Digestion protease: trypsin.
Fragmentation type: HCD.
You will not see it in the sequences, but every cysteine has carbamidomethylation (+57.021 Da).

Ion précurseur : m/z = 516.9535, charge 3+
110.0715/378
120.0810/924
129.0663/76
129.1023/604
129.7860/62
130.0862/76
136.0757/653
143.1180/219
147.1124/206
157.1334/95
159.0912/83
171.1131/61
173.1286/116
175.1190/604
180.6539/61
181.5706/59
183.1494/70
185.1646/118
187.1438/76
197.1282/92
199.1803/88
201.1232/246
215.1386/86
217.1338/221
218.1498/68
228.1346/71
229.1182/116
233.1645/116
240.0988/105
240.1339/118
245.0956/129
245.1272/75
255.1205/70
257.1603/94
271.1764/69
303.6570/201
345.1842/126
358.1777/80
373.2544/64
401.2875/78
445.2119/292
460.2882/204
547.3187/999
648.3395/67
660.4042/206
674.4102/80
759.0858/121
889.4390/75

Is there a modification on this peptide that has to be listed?
Yes, report oxidation on M4.

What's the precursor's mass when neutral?
M = (m/z − 1.00728) × 3 = 1547.839 Da.

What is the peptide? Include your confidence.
{"ISPM(+15.99)LSPFISSVVR": "99%"}

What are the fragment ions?
immonium F = 120.0810, a2 = 173.1286, y1 = 175.1190, b2 = 201.1232, int(PF-CO) = 217.1338, int(PM(+15.99)) = 245.0956, int(PF) = 245.1272, y2-NH3 = 257.1603, int(PM(+15.99)L) = 358.1777, y3 = 373.2544, b4 = 445.2119, y4 = 460.2882, y5 = 547.3187, y6 = 660.4042

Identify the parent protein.
BRISC and BRCA1-A complex member 2 (BABAM2, Q9NXR7, Homo sapiens), residues 10 to 23.